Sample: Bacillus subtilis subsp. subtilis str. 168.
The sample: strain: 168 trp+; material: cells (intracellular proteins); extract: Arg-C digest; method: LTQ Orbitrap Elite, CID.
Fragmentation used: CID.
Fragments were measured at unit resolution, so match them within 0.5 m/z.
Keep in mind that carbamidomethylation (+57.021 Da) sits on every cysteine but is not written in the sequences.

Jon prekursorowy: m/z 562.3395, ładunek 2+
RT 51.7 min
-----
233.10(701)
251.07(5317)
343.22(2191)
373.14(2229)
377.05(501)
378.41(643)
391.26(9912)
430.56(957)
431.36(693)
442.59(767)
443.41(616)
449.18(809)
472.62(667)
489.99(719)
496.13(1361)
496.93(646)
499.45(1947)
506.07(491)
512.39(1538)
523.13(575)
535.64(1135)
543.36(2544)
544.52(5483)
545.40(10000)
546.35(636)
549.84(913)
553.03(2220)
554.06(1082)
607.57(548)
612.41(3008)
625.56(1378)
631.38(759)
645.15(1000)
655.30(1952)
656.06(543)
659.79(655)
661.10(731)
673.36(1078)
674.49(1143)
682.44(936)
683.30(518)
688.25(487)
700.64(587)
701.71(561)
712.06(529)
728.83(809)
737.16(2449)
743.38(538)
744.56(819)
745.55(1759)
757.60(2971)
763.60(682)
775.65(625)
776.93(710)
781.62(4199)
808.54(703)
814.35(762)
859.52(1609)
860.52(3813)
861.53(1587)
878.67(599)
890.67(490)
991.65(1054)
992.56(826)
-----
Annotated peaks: y3 at 343.22; y5 at 499.45; y6 at 612.41; y8 at 808.54; b5 at 512.39; b6 at 625.56; b7 at 682.44; b8 at 781.62; b9 at 878.67; b6-H2O at 607.57; b8-H2O at 763.60; b9-H2O at 860.52; b7 isotope at 683.30; b9-H2O isotope at 861.53
Leading candidate: TTLPVIGVPVQ, near certain, 99%
Cleavage: one end was not made by the enzyme